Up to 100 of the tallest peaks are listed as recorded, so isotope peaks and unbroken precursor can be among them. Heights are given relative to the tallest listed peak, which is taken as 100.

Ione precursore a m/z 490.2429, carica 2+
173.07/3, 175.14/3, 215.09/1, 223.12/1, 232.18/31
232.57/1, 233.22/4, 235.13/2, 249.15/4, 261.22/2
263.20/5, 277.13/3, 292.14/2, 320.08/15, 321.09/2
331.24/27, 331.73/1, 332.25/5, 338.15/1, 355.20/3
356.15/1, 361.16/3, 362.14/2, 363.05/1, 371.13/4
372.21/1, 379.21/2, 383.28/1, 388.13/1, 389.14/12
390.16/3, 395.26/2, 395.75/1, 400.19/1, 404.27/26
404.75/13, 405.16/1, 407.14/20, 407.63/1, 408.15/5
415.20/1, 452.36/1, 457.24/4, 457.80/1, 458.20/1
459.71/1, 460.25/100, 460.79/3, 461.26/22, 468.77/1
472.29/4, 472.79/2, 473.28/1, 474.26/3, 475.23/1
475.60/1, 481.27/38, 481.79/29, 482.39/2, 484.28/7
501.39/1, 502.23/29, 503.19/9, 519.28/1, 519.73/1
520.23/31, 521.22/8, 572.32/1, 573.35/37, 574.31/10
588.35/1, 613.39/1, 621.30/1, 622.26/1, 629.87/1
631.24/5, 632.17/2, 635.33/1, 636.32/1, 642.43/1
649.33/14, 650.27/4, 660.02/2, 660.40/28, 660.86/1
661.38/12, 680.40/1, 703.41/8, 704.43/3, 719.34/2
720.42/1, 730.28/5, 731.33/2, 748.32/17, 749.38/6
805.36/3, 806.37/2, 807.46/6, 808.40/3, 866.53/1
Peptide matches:
* GDFSIEVGR, probability 0.99
Elemental formula: C42H66N12O15; Monoisotopic mass: 978.4771 Da; Bonds covered: 7 of 8; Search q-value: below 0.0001; Species: Prymnesium parvum; Neutral mass: 978.471 Da
Fragment annotation: y4 at 460.25; prec-H2O++ at 481.27; y5 at 573.35; y2 at 232.18; b5 at 520.23; b5-H2O at 502.23; y6 at 660.40; y3 at 331.24; y7++ at 404.27; b4 at 407.14; b7 at 748.32; b3 at 320.08; b6 at 649.33; b4-H2O at 389.14; y5 M+1 at 574.31; b5-H2O M+1 at 503.19; b5 M+1 at 521.22; b7 M+1 at 749.38; y7 at 807.46; b7-H2O at 730.28; b6-H2O at 631.24; b6 M+1 at 650.27; y1 at 175.14; y7 M+1 at 808.40; b8 at 805.36; b4-H2O M+1 at 390.16; b2 at 173.07; b7-H2O M+1 at 731.33; b6-H2O M+1 at 632.17; b8 M+1 at 806.37

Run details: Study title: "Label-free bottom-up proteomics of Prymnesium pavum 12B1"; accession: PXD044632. The specimen is from Prymnesium parvum. Conditions of this sample: strain: 12B1; material: lyophilized cell pellet; extract: tryptic peptides (urea/SDS lysate). Cleaved with trypsin. Run on Orbitrap Fusion, fragmented with CID. Fragment m/z values are accurate only to about 0.5.